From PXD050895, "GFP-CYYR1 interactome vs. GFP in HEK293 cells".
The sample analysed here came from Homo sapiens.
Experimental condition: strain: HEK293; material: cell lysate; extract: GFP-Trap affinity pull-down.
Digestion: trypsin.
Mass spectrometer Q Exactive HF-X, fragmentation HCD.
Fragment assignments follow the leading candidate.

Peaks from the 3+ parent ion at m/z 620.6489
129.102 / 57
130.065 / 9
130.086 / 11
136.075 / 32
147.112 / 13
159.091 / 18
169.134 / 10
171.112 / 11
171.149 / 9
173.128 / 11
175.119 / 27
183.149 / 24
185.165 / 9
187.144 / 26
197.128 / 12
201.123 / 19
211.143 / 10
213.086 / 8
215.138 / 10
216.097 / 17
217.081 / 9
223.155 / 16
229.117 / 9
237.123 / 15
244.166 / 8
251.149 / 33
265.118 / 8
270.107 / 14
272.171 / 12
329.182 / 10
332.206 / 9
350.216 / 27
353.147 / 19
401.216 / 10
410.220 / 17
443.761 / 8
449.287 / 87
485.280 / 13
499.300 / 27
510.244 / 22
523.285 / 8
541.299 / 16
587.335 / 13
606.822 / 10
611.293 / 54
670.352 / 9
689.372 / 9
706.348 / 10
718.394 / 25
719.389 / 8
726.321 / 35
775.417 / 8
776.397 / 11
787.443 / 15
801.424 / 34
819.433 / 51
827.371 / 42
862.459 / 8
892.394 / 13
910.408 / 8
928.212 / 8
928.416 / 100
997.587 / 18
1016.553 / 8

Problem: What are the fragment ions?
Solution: VP-CO internal = 169.134, y1 = 175.119, TI-CO internal = 187.144, VP internal = 197.128, TI internal = 215.138, DT internal = 217.081, a2 = 223.155, b2 = 251.149, PGD internal = 270.107, b3-H2O = 332.206, b3 = 350.216, b8-H2O^2+ = 401.216, b8^2+ = 410.220, b4 = 449.287, y4 = 510.244, y5 = 611.293, b7 = 718.394, y6 = 726.321, b8-H2O = 801.424, b8 = 819.433, y7 = 827.371, y8-H2O = 910.408, y8 = 928.416

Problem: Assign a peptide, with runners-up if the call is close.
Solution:
  HLVVPGDTITTDTGFMR, 99%